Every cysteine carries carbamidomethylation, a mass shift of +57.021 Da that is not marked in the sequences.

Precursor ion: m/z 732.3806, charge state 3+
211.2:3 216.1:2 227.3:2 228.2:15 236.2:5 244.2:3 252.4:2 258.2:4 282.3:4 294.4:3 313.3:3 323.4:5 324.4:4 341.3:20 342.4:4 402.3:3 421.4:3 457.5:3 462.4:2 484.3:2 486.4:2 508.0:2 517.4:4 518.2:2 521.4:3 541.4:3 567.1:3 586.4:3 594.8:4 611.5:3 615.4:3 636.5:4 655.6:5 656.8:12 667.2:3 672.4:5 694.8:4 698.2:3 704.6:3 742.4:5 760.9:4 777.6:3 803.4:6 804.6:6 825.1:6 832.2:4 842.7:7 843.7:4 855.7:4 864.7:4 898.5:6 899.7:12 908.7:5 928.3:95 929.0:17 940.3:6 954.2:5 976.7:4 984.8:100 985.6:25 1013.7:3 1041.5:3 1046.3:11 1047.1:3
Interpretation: NLLGNNEEEVVELSPTGRPK
Estimated confidence: almost certain, 99%
Also possible: n/a
Mods: none
Elemental formula: C93H155N27O34
Calculated monoisotopic mass: 2194.1230 Da
Precursor mass error: -1.4 ppm
Intensity explained: 56%
Bond coverage: 9 of 19
Source protein: Proliferation-associated SNF2-like protein (HELLS, A0A8V0ZLT5)
Species: Gallus gallus
Order not shown by the fragments: N1-L2, N6-E12, P15-T16, G17-R18, P19-K20
Peak annotations:
984.8,y9 or y18^2+
928.3,y17^2+
341.3,b3
228.2,b2
656.8,y12^2+ or y18^3+
899.7,y16^2+
842.7,y15^2+
655.6,y6
742.4,y7
855.7,y8
313.3,a3
244.2,y2
457.5,y4

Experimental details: Organism of origin: Gallus gallus. SILAC labelling (Arg10, Lys8), chromosome scaffold isolation; LC-MS/MS on LTQ Orbitrap Velos with CID and ion trap MS2. The digestion used trypsin. Source instrument: LTQ Orbitrap Velos. The fragment scans are low resolution (about ±0.5 m/z).